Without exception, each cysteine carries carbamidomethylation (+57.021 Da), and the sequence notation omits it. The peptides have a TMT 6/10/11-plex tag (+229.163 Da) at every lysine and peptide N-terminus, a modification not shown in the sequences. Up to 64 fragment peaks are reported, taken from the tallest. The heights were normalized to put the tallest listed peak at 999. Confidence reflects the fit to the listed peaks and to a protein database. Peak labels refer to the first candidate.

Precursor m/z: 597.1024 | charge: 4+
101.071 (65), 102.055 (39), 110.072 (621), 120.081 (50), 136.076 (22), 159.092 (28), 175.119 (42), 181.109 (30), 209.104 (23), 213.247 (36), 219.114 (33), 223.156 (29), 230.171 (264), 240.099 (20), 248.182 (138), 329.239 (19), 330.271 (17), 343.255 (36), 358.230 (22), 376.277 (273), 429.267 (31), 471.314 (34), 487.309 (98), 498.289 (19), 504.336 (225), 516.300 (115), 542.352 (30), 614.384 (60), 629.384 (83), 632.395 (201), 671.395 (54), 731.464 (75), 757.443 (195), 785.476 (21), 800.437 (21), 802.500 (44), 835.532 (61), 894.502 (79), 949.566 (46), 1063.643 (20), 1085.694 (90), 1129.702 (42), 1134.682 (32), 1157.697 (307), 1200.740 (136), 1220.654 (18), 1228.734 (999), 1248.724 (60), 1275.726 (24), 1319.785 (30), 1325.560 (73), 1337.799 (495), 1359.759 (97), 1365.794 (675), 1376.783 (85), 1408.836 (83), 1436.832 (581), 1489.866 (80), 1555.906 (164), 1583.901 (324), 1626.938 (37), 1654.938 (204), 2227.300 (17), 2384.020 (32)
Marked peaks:
376.277  y1
504.336  y2
632.395  y3
731.464  y4
802.500  y5
949.566  y6
343.255  b1
471.314  b2
542.352  b3
671.395  b4
800.437  b5
1157.697  b6
1228.734  b7
1365.794  b8
1436.832  b9
1583.901  b10
1654.938  b11
487.309  y2-NH3
614.384  y3-H2O
785.476  y5-NH3
1129.702  a6
1200.740  a7
1337.799  a8
1408.836  a9
1555.906  a10
1626.938  a11
181.109  internal AH-CO
209.104  internal AH
219.114  internal AF
101.071  immonium Q
102.055  immonium E
110.072  immonium H
120.081  immonium F
230.171  intact tag
Top hit: LQAEEKAHAFAVQQK - high
Elemental formula: C99[13C]12H180N25[15N]3O29
Theoretical neutral mass: 2384.3785 Da
Mass error: +0.8 ppm
Backbone bonds with an ion: 14 of 14
Organism: Homo sapiens
Observed mass: 2384.380 Da
Residues the ladder does not order: none

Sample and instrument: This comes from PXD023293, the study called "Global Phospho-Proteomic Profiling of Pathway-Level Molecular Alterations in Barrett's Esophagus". The sample derives from Homo sapiens. Recorded for this sample: material: esophageal biopsy; multiplexed: Barrett's esophagus, paired adjacent normal and non-Barrett's control biopsies. Peptides were produced with trypsin as the protease. Run on Q Exactive HF-X. Fragment m/z values are singly charged equivalents where a charge could be assigned, and as recorded otherwise.